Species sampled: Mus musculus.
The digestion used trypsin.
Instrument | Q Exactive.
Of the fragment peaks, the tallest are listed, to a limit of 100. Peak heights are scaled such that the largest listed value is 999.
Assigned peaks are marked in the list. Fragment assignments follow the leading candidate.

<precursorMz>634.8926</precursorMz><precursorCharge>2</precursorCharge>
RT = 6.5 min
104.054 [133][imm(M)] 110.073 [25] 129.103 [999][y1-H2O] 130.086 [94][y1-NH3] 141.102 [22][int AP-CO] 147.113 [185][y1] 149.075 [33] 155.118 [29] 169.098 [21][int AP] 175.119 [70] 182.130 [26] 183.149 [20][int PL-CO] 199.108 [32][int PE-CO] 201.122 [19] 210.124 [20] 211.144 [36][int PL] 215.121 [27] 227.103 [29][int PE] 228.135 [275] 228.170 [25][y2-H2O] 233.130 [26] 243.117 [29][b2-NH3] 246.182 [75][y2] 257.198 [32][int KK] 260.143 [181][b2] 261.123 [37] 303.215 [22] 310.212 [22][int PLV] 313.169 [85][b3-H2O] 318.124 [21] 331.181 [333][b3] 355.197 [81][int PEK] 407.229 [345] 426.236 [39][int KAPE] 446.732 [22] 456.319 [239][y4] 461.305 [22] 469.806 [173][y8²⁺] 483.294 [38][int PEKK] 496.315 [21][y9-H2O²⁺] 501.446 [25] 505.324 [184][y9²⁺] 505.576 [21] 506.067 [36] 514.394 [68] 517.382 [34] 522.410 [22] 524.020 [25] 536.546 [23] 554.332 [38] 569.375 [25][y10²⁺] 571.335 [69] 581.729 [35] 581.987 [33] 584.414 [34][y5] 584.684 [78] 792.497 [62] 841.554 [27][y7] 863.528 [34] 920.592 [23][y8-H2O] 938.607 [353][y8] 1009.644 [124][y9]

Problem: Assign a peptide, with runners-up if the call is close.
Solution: MKAPEKKPLVK
Confidence: very strong, 99%
Not ruled out: nothing close

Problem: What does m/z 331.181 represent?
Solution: The peak at m/z 331.181 comes from b3, that is, the first 3 residues (MKA), charge 1+.

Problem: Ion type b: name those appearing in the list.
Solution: b2 and b3.

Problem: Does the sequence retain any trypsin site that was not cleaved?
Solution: 2; cleavage was missed after K2 and K6.